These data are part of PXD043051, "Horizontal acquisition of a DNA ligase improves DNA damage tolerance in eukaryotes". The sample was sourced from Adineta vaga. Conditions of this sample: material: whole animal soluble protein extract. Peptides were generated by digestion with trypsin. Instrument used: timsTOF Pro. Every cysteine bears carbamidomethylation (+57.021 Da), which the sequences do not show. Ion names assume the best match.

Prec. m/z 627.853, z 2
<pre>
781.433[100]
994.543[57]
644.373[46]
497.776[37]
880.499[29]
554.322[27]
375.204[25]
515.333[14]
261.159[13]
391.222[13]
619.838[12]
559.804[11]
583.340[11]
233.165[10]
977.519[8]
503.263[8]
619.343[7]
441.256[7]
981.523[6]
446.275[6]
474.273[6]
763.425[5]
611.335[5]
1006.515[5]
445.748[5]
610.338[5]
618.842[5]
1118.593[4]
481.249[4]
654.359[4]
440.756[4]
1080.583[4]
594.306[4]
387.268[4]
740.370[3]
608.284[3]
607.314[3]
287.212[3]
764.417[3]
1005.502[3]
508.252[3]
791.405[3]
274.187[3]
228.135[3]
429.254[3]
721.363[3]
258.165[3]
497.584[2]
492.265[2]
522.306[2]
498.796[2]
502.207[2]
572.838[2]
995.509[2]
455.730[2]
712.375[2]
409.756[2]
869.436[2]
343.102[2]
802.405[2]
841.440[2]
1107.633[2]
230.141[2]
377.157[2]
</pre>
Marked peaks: y2 at 274.187; y3 at 387.268; y4 at 515.333; y5 at 644.373; y6 at 781.433; y6^2 at 391.222; y7 at 880.499; y7^2 at 440.756; y8 at 994.543; y8^2 at 497.776; y9 at 1107.633; y9^2 at 554.322; b2 at 261.159; b3 at 375.204; b4 at 474.273; b5 at 611.335; b6 at 740.370; b8 at 981.523; b9 at 1080.583; y6-18 at 763.425; y6-17 at 764.417; y8-17 at 977.519; b5-17 at 594.306; a2 at 233.165; a4 at 446.275; a5 at 583.340; a6 at 712.375; p-18^2 at 618.842; p-17^2 at 619.343; IN internal at 228.135; HEQI internal at 508.252
Peptide call: FINVHEQIVR [very high]
Mods: none